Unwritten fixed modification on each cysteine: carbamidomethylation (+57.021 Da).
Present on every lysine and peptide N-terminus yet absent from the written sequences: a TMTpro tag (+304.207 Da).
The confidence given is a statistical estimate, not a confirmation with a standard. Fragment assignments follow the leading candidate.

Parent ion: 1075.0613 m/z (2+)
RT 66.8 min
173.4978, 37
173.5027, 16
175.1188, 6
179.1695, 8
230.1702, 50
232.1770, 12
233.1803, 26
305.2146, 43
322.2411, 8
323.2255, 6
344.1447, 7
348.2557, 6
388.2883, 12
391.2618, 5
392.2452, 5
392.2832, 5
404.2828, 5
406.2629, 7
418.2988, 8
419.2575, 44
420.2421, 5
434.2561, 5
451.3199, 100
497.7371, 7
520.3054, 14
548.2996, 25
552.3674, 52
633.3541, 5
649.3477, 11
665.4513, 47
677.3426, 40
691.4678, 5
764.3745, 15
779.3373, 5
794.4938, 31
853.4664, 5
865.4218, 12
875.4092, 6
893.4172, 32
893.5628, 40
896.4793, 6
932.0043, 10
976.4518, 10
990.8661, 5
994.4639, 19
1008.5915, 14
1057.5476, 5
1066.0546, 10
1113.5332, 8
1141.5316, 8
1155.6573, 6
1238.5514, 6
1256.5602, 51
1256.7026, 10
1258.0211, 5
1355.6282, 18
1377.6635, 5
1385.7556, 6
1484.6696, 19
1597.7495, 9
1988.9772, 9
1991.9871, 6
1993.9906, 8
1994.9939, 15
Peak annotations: {"y1": 451.3199, "y2": 552.3674, "b8": 1256.5602, "y3": 665.4513, "b1": 419.2575, "tag ion": 305.2146, "y5": 893.5628, "b3": 677.3426, "b5": 893.4172, "y4": 794.4938, "b2": 548.2996, "b10": 1484.6696, "b6": 994.4639, "b9": 1355.6282, "b4": 764.3745, "y6": 1008.5915, "a2": 520.3054, "a5": 865.4218, "a3": 649.3477, "y8": 1256.7026, "parent-H2O(2+)": 1066.0546, "b6-H2O": 976.4518, "b11": 1597.7495, "a7": 1113.5332, "b7": 1141.5316, "int(DVE)": 344.1447, "y9": 1385.7556, "y7": 1155.6573, "b5-H2O": 875.4092, "b8-H2O": 1238.5514, "a1": 391.2618}
Match: NEESETFDVELTK (99%)
Mods: only the fixed ones
Chemical formula: C81[13C]14H151N17[15N]4O34
Monoisotopic mass: 2148.1083 Da
Explained intensity: 69%
Bonds covered: 12 of 12
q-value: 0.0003
Source protein: Multiple PDZ domain protein (Mpdz, O55164)
Location: 370-382
Protein's organism: Rattus norvegicus
Neutral mass: 2148.108 Da
Order not fixed by the main ion series: none

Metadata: Sample species: Rattus norvegicus. Cleaved with trypsin. The measurements used Orbitrap Fusion as the mass spectrometer and HCD for fragmentation.